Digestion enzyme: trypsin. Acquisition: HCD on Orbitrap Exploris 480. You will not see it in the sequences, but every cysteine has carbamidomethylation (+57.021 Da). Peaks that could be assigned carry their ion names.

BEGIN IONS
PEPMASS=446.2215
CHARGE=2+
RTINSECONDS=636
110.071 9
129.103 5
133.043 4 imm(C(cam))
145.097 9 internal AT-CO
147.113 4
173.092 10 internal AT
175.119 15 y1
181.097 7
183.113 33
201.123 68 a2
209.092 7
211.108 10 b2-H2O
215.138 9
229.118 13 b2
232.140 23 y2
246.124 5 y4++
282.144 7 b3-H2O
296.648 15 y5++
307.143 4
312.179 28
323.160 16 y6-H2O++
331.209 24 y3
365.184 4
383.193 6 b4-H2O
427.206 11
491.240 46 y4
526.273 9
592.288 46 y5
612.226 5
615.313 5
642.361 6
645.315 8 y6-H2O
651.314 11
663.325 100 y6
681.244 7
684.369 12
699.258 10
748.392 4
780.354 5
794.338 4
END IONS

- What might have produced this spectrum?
  EVATCVGR, probability 99%

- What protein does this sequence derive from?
  Cell surface glycoprotein MUC18 (Mcam, Q8R2Y2), residues 159 to 166.